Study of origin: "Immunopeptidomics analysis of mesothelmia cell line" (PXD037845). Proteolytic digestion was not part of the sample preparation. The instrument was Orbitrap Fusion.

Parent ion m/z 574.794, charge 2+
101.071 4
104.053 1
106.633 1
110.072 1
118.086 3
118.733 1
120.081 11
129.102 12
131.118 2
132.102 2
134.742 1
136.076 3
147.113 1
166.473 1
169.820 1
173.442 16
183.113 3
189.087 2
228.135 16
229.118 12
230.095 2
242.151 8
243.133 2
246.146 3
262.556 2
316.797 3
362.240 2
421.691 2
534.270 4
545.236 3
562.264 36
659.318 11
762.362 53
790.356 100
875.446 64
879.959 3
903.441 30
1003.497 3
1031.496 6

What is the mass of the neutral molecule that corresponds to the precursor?
The value is 1147.573 Da, the product of (m/z − 1.00728) and 2.

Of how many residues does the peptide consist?
9 amino acid residues.

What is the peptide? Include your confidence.
1. REFEPMLQV 99%

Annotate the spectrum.
Q immonium 101.071
M immonium 104.053
y1 118.086
F immonium 120.081
y2-H2O 228.135
y2-NH3 229.118
int. LQ 242.151
y2 246.146
a4 534.270
b4-NH3 545.236
b4 562.264
b5 659.318
a6 762.362
b6 790.356
a7 875.446
b7 903.441
b8 1031.496

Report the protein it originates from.
DNA polymerase theta (POLQ, O75417), residues 311 to 319.

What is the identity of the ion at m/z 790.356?
The peak at m/z 790.356 is b6: the first 6 residues (REFEPM), charge 1+.

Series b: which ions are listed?
b4, b5, b6, b7 and b8.

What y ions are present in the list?
y1 and y2.